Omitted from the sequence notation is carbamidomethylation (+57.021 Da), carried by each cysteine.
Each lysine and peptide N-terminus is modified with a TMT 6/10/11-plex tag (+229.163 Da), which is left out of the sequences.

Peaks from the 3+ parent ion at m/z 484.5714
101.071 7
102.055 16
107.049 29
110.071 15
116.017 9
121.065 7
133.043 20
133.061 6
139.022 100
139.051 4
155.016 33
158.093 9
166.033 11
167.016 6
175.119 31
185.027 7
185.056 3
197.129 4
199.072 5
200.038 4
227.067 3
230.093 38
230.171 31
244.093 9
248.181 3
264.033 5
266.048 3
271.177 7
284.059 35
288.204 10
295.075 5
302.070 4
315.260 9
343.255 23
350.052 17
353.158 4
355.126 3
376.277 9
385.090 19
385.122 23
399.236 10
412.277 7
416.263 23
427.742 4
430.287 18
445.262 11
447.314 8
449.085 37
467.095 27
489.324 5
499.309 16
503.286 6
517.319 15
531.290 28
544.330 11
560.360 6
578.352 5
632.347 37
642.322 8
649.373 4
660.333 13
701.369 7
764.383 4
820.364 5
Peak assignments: immonium Q (101.071); immonium E (102.055); immonium C(cam) (133.043); y1-NH3+ (158.093); y1+ (175.119); tag ion (230.171); y2-NH3+ (271.177); y2+ (288.204); a1+ (315.260); b1+ (343.255); y3-NH3+ (399.236); b2-H2O+ (412.277); y3+ (416.263); b2+ (430.287); a3+ (489.324); b3-H2O+ (499.309); b3+ (517.319); y4+ (531.290); b4+ (632.347); y5-H2O+ (642.322); y5+ (660.333); y6+ (820.364)
Sequence: LSSDCEDQIR
ID confidence: confident
Mods: only the fixed ones | Chemical formula: C55[13C]4H99N16[15N]O23S | Monoisotopic mass: 1450.6925 Da | Cleavages seen: 9 of 9 | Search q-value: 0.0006 | Protein: Golgi apparatus protein 1 (GLG1, Q92896) | Observed mass: 1450.692 Da | Residues the ladder does not order: none

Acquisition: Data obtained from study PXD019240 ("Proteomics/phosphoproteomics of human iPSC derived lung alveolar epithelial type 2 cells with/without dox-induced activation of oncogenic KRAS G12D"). In terms of species, the sample is from Homo sapiens. Experimental condition: strain: iPSC line with NKX2-1 GFP and SFTPC tdTomato reporters; material: iPSC-derived alveolar epithelial type 2 cells; genotype: doxycycline-inducible KRAS G12D in AAVS1; extract: whole proteome; tmt mix: doxycycline vs vehicle. Protein cleavage by trypsin. Instrument for these spectra: Q Exactive HF-X. Fragments with a clear isotope pattern were recalculated as singly charged ions.